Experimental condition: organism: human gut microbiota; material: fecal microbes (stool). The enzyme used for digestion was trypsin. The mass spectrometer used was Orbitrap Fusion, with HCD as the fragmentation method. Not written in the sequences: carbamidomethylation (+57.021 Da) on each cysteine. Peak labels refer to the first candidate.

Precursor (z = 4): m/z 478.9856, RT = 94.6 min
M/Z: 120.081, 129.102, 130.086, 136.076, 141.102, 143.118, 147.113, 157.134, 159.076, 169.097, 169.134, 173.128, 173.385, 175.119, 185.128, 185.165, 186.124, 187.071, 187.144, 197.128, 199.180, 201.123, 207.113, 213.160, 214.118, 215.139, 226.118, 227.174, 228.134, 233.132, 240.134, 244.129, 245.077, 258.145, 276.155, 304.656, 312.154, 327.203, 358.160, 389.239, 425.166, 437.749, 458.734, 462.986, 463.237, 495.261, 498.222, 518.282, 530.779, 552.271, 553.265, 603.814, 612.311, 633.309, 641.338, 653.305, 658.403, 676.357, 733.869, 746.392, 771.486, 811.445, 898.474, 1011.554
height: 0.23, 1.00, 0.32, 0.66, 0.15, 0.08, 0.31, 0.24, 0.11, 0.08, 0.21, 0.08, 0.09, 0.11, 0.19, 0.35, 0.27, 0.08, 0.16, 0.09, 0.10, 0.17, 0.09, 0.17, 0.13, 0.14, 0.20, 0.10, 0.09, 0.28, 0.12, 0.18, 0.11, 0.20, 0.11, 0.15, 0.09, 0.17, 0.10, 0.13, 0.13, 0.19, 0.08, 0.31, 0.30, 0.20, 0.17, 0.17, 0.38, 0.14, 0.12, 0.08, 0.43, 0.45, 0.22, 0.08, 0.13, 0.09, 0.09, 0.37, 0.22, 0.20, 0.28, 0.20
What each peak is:
ion	m/z
y1-H2O	129.102
y1-NH3	130.086
imm(Y)	136.076
y1	147.113
b2-CH4SO	197.128
a2	233.132
y2-H2O	258.145
y2	276.155
b3-CH4SO	312.154
internal-IDE	358.160
y3	389.239
y7²⁺	437.749
prec-CH4SO⁴⁺	462.986
prec-CH4SO⁴⁺+i	463.237
y8²⁺	495.261
b5-CH4SO	498.222
y4	518.282
y9²⁺	530.779
y10²⁺	612.311
y5	633.309
y11²⁺	676.357
y12²⁺	733.869
y6	746.392
Top hit: M(ox)IDADKYADKIDELEK (confidence 99%)
PTMs: oxidation on M1
Calculated mass: 1911.9136 Da
Share of listed intensity explained: 51%
Cleavages seen: 12 of 15
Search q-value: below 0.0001